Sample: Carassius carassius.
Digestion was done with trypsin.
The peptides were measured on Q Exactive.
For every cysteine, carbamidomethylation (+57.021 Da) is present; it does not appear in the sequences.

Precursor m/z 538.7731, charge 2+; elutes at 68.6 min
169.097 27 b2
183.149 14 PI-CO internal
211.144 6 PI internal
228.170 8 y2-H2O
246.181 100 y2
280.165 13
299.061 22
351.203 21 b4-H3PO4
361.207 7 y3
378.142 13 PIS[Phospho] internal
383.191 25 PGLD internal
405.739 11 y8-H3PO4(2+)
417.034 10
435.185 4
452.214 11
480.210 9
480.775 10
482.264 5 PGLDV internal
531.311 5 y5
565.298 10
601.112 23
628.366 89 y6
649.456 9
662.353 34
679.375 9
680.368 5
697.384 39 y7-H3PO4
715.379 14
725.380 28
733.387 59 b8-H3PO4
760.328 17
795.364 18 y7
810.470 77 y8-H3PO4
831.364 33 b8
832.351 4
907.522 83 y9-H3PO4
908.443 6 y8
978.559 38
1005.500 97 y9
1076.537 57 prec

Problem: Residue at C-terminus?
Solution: K, that is, lysine.

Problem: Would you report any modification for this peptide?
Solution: Yep: phosphorylation on S4.

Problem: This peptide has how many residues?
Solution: 10 residues.

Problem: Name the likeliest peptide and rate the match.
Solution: APIS[Phospho]PGLDVK
Reliability: high
Alternative assignments: n/a

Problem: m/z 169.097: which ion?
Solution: m/z 169.097 is b2: the first 2 residues (AP), charge 1+.